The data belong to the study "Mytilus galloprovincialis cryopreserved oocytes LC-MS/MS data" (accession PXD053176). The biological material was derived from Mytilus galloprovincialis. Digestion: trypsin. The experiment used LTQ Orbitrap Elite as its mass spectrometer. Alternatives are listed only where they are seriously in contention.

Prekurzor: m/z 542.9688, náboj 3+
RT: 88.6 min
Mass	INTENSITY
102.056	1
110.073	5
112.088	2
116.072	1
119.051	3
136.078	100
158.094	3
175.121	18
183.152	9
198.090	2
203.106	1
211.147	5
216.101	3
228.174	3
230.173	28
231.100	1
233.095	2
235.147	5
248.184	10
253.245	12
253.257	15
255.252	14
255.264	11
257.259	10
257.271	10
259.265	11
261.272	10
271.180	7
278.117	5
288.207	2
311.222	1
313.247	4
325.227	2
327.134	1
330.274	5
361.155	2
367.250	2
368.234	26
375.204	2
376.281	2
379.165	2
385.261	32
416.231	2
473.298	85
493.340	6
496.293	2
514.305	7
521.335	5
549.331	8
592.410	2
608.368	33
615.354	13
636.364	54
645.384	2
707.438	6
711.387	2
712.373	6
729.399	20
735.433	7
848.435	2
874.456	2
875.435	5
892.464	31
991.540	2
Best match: DK[TMT6plex]YVYNTEPLR
How sure: 0.90
PTMs: a TMT 6/10/11-plex tag on K2; Monoisotopic mass: 1625.8616 Da; Backbone bonds with an ion: 9 of 10; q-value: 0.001; Protein: Vitellogenin (MGAL_10B083961, A0A8B6F3S5); Species: Mytilus galloprovincialis; Observed mass: 1625.885 Da; Order not shown by the fragments: D1-K2
Ions assigned: 175.12 -> y1 +R, 288.21 -> y2 +L, 385.26 -> y3 +P, 514.31 -> y4 +E, 615.35 -> y5 +T, 729.40 -> y6 +N, 892.46 -> y7 +Y, 991.54 -> y8 +V, 473.30 -> b2 +DK[TMT6plex], 636.36 -> b3 +Y, 735.43 -> b4 +V, 158.09 -> y1-NH3, 271.18 -> y2-NH3, 367.25 -> y3-H2O, 368.23 -> y3-NH3, 496.29 -> y4-H2O, 711.39 -> y6-H2O, 712.37 -> y6-NH3, 874.46 -> y7-H2O, 875.44 -> y7-NH3, 608.37 -> a3, 707.44 -> a4, 183.15 -> PL-CO internal, 198.09 -> NT-H2O internal, 203.11 -> TE-CO internal, 211.15 -> PL internal, 216.10 -> NT internal, 231.10 -> TE internal, 278.12 -> YN internal, 361.16 -> YNT-H2O internal, 379.17 -> YNT internal, 493.34 -> K[TMT6plex]Y-CO internal, 521.34 -> K[TMT6plex]Y internal, 102.06 -> E immonium, 112.09 -> R-NH3 immonium, 136.08 -> Y immonium, 230.17 -> cleaved tag